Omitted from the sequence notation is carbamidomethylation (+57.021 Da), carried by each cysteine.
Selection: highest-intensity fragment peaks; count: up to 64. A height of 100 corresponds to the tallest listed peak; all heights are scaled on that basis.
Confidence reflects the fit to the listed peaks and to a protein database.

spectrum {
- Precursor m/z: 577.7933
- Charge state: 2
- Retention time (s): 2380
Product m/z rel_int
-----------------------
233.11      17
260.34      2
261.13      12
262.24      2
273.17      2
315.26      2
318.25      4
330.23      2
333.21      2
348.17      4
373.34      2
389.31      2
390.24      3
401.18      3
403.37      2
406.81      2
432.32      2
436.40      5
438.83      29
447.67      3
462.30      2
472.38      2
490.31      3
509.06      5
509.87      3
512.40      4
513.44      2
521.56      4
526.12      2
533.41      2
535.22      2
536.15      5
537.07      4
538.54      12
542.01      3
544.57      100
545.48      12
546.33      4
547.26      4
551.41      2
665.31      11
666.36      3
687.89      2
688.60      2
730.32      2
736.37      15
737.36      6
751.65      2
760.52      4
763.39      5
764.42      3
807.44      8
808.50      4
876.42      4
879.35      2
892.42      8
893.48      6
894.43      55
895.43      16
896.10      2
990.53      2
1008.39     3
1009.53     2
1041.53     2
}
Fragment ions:
| m/z | ion |
|---|---|
| 536.15 | y4 |
| 665.31 | y5 +E |
| 333.21 | y5^2 |
| 736.37 | y6 +A |
| 807.44 | y7 +A |
| 894.43 | y8 +S |
| 447.67 | y8^2 |
| 1041.53 | y9 +F |
| 261.13 | b2 +LF |
| 348.17 | b3 +S |
| 490.31 | b5 +AA |
| 1008.39 | b9 |
| 876.42 | y8-H2O |
| 438.83 | y8-H2O^2 |
| 330.23 | b3-H2O |
| 401.18 | b4-H2O |
| 233.11 | a2 |
| 666.36 | y5 iso1 |
| 737.36 | y6 iso1 |
| 808.50 | y7 iso1 |
| 895.43 | y8 iso1 |
| 1009.53 | b9 iso1 |
Peptide: LFSAAEM(ox)IEK
P(correct): 99%
Theoretical neutral mass: 1153.5689 Da
Mass error: +2.7 ppm
Matched intensity: 47%
Bond coverage: 7 of 9
Protein match: phosphopyruvate hydratase (eno02, Q9LEK7)
Protein positions: 269-278

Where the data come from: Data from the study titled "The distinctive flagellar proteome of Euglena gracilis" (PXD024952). The sample was prepared from Euglena gracilis. Sample details: strain: Z1; medium: Hutner's medium; material: flagellar fraction. Proteins were subjected to digestion with trypsin. Measured on LTQ Orbitrap Velos (CID). Low-resolution MS/MS; allow 0.5 m/z on fragment masses.